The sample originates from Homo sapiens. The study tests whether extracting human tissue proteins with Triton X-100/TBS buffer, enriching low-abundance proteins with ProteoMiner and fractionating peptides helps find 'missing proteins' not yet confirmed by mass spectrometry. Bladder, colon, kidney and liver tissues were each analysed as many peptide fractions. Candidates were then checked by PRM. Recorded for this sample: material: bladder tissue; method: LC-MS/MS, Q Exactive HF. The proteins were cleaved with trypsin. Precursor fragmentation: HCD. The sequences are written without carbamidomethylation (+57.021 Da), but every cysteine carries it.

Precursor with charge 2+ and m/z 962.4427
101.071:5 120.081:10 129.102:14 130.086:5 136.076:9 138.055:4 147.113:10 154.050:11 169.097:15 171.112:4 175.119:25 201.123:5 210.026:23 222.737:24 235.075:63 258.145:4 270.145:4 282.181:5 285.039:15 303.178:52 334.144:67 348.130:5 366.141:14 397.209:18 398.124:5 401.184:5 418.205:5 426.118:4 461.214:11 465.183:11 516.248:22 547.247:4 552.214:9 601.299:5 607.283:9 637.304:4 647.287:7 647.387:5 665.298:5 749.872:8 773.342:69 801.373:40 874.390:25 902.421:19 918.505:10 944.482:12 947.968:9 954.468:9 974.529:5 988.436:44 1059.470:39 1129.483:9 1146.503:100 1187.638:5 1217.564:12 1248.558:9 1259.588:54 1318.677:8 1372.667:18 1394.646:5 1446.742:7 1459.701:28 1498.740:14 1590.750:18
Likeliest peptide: SM(ox)VMSLLSANTPEEDQR
Match probability: 99%
Could also be: n/a
PTMs: oxidation on M2 | Monoisotopic mass: 1922.8714 Da | Bond coverage: 14 of 16 | Protein: Nonsense-mediated mRNA decay factor SMG9 (SMG9, Q9H0W8) | Protein's organism: Homo sapiens
Peak assignments:
* 101.071 = Imm-Q
* 175.119 = y1
* 201.123 = int(SL)
* 235.075 = b2
* 270.145 = b3-CH4SO
* 303.178 = y2
* 334.144 = b3
* 401.184 = b4-CH4SO
* 418.205 = y3
* 465.183 = b4
* 547.247 = y4
* 552.214 = b5
* 601.299 = b6-CH4SO
* 637.304 = a6
* 647.287 = b6-H2O
* 665.298 = b6
* 773.342 = y6
* 874.390 = y7
* 988.436 = y8
* 1059.470 = y9
* 1129.483 = y10-NH3
* 1146.503 = y10
* 1259.588 = y11
* 1372.667 = y12
* 1459.701 = y13
* 1590.750 = y14